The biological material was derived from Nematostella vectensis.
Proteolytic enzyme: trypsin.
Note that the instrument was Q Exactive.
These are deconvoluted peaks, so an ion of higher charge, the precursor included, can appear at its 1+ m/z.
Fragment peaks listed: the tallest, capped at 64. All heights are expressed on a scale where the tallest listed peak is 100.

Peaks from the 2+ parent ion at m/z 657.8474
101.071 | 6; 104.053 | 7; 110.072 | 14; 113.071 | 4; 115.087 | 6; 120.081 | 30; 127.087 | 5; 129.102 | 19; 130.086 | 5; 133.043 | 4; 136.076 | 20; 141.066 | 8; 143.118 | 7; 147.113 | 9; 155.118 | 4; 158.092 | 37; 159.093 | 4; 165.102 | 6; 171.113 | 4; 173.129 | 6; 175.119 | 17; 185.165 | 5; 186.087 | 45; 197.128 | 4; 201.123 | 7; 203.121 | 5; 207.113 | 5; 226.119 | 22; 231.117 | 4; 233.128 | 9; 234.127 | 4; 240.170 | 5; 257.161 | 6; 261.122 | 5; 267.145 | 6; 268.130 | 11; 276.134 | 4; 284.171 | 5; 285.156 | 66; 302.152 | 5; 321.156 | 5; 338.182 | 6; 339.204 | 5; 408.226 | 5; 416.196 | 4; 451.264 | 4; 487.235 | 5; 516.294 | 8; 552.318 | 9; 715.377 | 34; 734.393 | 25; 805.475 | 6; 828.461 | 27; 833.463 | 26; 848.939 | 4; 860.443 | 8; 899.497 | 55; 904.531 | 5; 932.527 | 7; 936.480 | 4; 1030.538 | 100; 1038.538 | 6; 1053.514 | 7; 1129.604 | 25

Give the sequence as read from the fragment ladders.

From precursor m/z 657.8474 and charge 2+, the neutral mass comes to 1313.680 Da.

y series, reading in from the C-terminus, initial value water plus a proton (19.018):
y1 175.119: +156.101 = R
y2 338.182: +163.063 = Y
y3 451.264: +113.082 = L/I
y4 552.318: +101.054 = T
y5 715.377: +163.059 = Y
y6 828.461: +113.084 = L/I
y7 899.497: +71.036 = A
y8 1030.538: +131.041 = M
y9 1129.604: +99.066 = V
Remaining mass between the last y ion and MH+: 185.08 = maybe A + N, or G + Q; order not shown

b series, N-terminal end first, starting from the mass of a proton (1.007):
b2 186.087: +185.080 = maybe A + N, or G + Q; order not shown
b3 285.156: +99.069 = V
b4 416.196: +131.040 = M
b5 487.235: +71.039 = A

These steps get as far as [185.080 Da]VMALYTLYR, leaving the gaps open. L is written for L/I.

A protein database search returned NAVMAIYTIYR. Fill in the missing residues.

185.080: NA, 185.080 by calculation
Total: 1313.680 Da calculated, 1313.680 Da from the precursor.

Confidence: 99%
Fragment matches:
- 175.119: y(1)
- 338.182: y(2)
- 451.264: y(3)
- 552.318: y(4)
- 715.377: y(5)
- 828.461: y(6)
- 899.497: y(7)
- 1030.538: y(8)
- 1129.604: y(9)
- 186.087: b(2)
- 285.156: b(3)
- 416.196: b(4)
- 487.235: b(5)
- 321.156: y(2)-NH3
- 267.145: b(3)-H2O
- 268.130: b(3)-NH3
- 158.092: a(2)
- 257.161: a(3)
- 143.118: AV-CO internal
- 171.113: AV internal
- 203.121: VM-CO internal
- 231.117: VM internal
- 302.152: AVM internal
- 104.053: M immonium
- 136.076: Y immonium